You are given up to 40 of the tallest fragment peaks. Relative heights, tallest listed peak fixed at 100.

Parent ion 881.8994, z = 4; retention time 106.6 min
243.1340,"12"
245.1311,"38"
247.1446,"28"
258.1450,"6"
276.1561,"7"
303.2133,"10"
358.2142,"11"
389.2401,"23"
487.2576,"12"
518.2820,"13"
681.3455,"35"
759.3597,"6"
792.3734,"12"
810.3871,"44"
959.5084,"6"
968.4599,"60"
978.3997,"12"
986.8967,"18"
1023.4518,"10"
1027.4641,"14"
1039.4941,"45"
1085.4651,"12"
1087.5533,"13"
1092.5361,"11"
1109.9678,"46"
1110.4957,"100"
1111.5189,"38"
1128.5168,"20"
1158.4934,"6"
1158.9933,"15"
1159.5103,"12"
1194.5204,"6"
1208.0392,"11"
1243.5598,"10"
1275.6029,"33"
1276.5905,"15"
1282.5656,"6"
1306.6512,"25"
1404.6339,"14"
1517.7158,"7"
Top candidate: VFNTYSNEDYDRRNDDVDPVAASAEYELEK
Conf.: 0.90
Also possible: none
Mods: none
Molecular formula: C151H222N40O58
Monoisotopic mass: 3523.5652 Da
Error: +0.9 ppm
Intensity explained: 49%
From protein: Neurabin-1 (Ppp1r9a, H3BJD6)
Location: 467-496
Species: Mus musculus
Order not fixed by the main ion series: V1-F2, N3-D18, S23-A24, E29-K30
What each peak is:
243.1340	int. EL
247.1446	b(2)
258.1450	y(2)-H2O
276.1561	y(2)
389.2401	y(3)
518.2820	y(4)
681.3455	y(5)
792.3734	y(6)-H2O
810.3871	y(6)
968.4599	y(8)
1039.4941	y(9)
1109.9678	b(18)++
1158.4934	b(19)++
1158.9933	b(19)++ M+1
1208.0392	b(20)++
1276.5905	y(22)-H2O++
1306.6512	y(12)

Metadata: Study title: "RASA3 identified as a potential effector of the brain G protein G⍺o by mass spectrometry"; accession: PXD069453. Material from Mus musculus was analysed. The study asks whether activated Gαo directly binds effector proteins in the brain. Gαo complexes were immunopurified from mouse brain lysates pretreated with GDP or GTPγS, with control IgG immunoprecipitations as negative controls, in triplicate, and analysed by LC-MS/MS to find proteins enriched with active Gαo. Experimental condition: material: whole brain lysate immunoprecipitate; treatment: anti-Gαo IP, GDP; dose: 100 µM nucleotide; extract: gel plug in-gel tryptic digest. For digestion, trypsin was used. Data were collected on Q Exactive Plus.